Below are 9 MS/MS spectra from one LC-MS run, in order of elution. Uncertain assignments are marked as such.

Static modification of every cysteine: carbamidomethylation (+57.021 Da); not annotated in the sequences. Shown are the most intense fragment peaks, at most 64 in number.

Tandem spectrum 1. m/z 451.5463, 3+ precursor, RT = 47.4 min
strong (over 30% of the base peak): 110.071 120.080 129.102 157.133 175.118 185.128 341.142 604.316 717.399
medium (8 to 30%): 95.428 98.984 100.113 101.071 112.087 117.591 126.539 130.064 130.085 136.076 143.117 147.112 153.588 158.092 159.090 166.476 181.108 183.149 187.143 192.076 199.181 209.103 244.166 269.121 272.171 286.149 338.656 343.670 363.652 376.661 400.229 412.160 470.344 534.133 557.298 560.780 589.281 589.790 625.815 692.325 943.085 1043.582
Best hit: no peptide assigned
Neutral mass: 1351.617 Da

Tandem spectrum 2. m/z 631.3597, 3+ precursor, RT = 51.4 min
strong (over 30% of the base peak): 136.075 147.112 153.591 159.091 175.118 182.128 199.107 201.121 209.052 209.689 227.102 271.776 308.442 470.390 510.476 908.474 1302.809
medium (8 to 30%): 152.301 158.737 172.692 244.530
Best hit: no confident match
Neutral mass: 1891.057 Da

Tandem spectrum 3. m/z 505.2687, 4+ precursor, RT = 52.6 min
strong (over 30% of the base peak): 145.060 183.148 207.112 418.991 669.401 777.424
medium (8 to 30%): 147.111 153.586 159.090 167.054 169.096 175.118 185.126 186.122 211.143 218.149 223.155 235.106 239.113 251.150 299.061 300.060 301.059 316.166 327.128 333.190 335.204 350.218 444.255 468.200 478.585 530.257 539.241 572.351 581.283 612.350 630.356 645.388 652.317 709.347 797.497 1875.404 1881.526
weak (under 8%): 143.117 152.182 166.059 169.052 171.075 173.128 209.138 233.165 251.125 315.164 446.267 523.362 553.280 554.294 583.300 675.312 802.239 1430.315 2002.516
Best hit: SGAGCIHIPNDVKPGGGLLR (confidence 90%)
Elemental formula: C86H144N28O26S; Protein's organism: Nitrospira moscoviensis; Neutral mass: 2017.046 Da
Annotation: 669.401 (y(7)), 145.060 (b(2)), 175.118 (y(1)), 335.204 (y(7)++), 572.351 (y(6)), 797.497 (y(8)), 327.128 (int. PND), 468.200 (int. GCIH), 554.294 (int. PNDVK)

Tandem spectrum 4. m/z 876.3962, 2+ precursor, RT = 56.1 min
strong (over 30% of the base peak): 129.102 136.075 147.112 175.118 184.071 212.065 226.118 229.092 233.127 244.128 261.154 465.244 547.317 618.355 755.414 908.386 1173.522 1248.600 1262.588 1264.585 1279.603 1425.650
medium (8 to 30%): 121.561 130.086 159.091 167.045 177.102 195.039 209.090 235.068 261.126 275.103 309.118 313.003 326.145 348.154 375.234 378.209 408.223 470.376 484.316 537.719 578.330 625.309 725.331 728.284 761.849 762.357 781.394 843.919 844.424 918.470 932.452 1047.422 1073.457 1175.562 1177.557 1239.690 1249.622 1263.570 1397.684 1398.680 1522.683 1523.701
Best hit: unknown
Neutral mass: 1750.778 Da

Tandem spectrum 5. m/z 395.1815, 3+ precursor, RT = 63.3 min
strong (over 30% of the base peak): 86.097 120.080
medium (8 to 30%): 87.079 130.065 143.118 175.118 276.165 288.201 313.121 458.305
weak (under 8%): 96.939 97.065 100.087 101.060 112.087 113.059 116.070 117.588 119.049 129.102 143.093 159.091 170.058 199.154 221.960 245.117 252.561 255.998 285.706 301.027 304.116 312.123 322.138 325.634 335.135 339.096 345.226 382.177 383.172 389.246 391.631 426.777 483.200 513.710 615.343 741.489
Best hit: none found
Neutral mass: 1182.523 Da

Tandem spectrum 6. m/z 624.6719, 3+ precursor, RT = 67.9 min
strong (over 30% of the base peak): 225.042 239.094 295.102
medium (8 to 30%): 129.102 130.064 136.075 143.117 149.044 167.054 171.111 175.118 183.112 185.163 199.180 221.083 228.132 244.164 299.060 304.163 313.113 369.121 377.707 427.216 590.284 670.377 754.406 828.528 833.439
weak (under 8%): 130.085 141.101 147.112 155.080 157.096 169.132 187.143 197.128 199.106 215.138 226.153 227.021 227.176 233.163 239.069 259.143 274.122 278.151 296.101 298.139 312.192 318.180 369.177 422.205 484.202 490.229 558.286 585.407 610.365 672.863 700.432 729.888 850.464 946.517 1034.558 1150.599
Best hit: unknown
Neutral mass: 1870.994 Da

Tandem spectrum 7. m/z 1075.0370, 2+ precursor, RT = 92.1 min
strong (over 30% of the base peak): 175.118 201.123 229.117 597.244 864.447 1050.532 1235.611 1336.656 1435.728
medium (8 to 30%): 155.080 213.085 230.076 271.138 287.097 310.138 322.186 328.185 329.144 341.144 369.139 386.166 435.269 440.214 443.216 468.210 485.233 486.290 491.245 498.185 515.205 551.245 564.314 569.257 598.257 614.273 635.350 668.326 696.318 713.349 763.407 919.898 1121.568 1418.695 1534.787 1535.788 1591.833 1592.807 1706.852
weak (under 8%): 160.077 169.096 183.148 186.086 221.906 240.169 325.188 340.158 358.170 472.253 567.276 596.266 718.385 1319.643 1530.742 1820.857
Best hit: unidentified
Neutral mass: 2148.059 Da

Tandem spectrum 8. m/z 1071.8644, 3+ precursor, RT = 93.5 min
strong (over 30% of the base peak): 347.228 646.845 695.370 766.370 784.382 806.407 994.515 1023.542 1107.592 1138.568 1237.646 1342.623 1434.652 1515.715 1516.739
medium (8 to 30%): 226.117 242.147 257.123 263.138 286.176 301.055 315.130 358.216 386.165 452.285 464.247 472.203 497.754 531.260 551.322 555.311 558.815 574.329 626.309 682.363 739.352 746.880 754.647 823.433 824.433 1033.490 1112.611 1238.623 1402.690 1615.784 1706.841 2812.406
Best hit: no peptide assigned
Neutral mass: 3212.571 Da

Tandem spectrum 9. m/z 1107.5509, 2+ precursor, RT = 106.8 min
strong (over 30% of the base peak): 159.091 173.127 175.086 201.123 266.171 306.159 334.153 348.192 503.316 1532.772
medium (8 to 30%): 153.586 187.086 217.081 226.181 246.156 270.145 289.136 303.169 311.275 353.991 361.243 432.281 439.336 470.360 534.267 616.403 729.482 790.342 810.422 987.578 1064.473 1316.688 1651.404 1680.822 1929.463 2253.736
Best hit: unidentified
Neutral mass: 2213.087 Da

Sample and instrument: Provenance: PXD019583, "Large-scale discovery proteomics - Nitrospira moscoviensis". Sampled organism(s): Nitrospira moscoviensis. Experimental condition: run type: fraction series; strain: M-1; genome: NZ_CP011801.1; material: cells; medium: NOB mineral salts medium with nitrite; setting: membrane bioreactor, steady state; extract: soluble protein fraction, high pH reversed-phase fractionated; fraction: high pH fraction 6. The digest was prepared with trypsin. The data come from Q Exactive.